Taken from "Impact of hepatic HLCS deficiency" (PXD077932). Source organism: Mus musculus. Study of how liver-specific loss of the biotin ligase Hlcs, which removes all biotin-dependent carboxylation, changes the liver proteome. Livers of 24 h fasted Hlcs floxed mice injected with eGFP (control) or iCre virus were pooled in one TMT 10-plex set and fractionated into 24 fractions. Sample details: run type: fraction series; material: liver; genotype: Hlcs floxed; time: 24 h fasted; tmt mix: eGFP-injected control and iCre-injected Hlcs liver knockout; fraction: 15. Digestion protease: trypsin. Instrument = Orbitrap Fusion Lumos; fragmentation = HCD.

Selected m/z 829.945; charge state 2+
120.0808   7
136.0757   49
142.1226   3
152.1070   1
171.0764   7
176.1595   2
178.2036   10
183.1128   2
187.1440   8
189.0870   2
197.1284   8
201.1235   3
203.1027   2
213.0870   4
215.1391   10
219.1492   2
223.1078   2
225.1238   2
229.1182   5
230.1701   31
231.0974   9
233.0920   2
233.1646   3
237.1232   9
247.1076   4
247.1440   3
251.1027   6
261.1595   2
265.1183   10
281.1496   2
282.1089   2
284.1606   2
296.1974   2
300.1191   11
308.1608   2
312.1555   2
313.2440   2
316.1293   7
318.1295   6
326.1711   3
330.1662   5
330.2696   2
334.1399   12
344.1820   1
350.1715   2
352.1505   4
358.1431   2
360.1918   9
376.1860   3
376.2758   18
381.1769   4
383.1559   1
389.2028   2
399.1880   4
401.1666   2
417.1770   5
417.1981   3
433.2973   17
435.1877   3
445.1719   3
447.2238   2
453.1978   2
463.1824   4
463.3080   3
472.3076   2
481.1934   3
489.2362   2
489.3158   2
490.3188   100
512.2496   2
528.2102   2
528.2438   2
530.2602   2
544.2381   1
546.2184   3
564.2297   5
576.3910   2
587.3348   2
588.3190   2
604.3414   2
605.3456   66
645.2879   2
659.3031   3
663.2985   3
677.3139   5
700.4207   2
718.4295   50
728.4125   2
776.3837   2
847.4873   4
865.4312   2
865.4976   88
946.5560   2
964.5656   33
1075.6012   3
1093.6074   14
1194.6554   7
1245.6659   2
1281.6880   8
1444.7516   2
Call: LTYSTEVFLDGGK[TMT6plex]
How sure: 0.99
Modifications: a TMT 6/10/11-plex tag on K13
Molecular formula: C73[13C]4H120N15[15N]O24
Share of listed intensity explained: 85%
Bonds covered: 11 of 12
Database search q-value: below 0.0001
From protein: Microsomal triglyceride transfer protein large subunit (Mttp, O08601)
Position in protein: 36-48
Observed mass: 1657.875 Da
Fragment ions: Imm-F = 120.0808, Imm-Y = 136.0757, int(ST-H2O) = 171.0764, a2 = 187.1440, int(ST) = 189.0870, b2-H2O = 197.1284, int(EV-CO) = 201.1235, int(TE-CO) = 203.1027, int(TE-H2O) = 213.0870, b2 = 215.1391, int(VF-CO) = 219.1492, int(YS-CO) = 223.1078, int(EV) = 229.1182, intact tag = 230.1701, int(TE) = 231.0974, int(YS-H2O) = 233.0920, int(FL-CO) = 233.1646, int(TY-CO) = 237.1232, int(TY-H2O) = 247.1076, int(VF) = 247.1440, int(YS) = 251.1027, int(FL) = 261.1595, int(TY) = 265.1183, int(STE-H2O) = 300.1191, int(TEV-H2O) = 312.1555, int(STE) = 318.1295, int(TEV) = 330.1662, int(TYS-H2O) = 334.1399, int(TYS) = 352.1505, b3-H2O = 360.1918, int(EVF) = 376.1860, y1 = 376.2758, int(STEV) = 417.1981, y2 = 433.2973, b4-H2O = 447.2238, int(TYST) = 453.1978, y3-H2O = 472.3076, int(YSTE) = 481.1934, y3 = 490.3188, y4-H2O = 587.3348, y4-NH3 = 588.3190, y4 = 605.3456, b6-H2O = 677.3139, y5-H2O = 700.4207, y5 = 718.4295, b7-H2O = 776.3837, y6-H2O = 847.4873, y6 = 865.4976, y7-H2O = 946.5560, y7 = 964.5656, y8-H2O = 1075.6012, y8 = 1093.6074, y9 = 1194.6554, y10 = 1281.6880, y11 = 1444.7516